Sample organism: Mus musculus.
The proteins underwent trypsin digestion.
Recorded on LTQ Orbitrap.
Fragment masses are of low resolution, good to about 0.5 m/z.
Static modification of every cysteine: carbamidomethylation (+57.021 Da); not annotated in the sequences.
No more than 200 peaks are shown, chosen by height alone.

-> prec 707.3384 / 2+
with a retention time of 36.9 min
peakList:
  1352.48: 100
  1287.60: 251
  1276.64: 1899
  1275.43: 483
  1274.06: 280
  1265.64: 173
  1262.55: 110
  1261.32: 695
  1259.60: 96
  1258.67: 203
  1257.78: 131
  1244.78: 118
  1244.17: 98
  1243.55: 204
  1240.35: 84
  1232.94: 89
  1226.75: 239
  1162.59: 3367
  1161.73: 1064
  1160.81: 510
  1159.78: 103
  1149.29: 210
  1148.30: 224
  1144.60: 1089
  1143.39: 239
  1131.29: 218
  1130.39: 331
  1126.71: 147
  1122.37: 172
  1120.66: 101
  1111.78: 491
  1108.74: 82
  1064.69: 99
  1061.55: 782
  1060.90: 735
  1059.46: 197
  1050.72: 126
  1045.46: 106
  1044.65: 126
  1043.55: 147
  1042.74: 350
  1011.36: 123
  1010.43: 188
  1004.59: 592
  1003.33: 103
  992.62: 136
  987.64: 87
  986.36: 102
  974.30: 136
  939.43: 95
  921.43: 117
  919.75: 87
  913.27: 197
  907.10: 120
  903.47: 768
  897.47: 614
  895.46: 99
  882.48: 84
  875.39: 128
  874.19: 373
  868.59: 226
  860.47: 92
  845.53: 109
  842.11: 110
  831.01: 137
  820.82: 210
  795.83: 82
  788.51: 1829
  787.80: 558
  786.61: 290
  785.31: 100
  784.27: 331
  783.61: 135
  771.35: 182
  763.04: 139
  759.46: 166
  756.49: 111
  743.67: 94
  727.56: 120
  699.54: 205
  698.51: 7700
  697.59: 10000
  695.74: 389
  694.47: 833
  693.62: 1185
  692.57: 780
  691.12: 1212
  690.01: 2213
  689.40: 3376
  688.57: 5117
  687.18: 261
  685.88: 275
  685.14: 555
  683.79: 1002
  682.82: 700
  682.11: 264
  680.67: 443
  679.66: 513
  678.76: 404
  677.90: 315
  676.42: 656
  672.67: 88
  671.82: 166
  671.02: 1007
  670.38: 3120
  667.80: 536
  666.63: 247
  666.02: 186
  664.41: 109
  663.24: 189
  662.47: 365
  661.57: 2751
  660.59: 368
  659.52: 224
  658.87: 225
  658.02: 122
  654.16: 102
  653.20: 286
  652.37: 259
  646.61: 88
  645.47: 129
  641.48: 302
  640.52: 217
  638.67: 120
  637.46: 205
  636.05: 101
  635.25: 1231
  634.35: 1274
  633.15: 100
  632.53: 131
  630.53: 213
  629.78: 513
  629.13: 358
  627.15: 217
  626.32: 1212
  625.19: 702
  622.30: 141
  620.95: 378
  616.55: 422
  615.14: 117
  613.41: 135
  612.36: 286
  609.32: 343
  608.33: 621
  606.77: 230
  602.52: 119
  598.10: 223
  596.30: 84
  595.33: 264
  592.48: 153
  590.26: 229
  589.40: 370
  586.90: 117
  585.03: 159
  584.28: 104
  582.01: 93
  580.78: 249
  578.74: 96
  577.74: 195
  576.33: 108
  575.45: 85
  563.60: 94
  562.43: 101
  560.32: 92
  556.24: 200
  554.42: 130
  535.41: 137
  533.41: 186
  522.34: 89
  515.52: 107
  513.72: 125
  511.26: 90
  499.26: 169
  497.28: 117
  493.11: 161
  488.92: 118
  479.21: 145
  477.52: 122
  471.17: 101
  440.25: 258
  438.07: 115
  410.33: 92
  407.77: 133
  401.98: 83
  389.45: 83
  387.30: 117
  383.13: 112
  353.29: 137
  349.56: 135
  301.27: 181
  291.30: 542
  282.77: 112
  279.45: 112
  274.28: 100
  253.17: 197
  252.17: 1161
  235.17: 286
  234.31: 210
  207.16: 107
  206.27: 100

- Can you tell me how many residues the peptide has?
  Residues: 13.

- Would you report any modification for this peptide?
  Yes, record a heavy SILAC label on K13.

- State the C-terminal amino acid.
  K (lysine).

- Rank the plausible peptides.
  HNTGTDFSNSSIK[Label:13C(6)]
Posterior probability: 99%

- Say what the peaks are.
  m/z 1162.59: y11
m/z 1276.64: y12
m/z 788.51: y7
m/z 626.32: b6
m/z 252.17: b2
m/z 1144.60: y11-H2O
m/z 903.47: y8
m/z 608.33: b6-H2O
m/z 1004.59: y9
m/z 1130.39: b11-H2O
m/z 641.48: y6
m/z 235.17: b2-NH3
m/z 440.25: y4
m/z 1131.29: b11-H2O M+1
m/z 627.15: b6 M+1
m/z 1243.55: b12-H2O
m/z 1258.67: y12-H2O
m/z 1259.60: y12-H2O M+1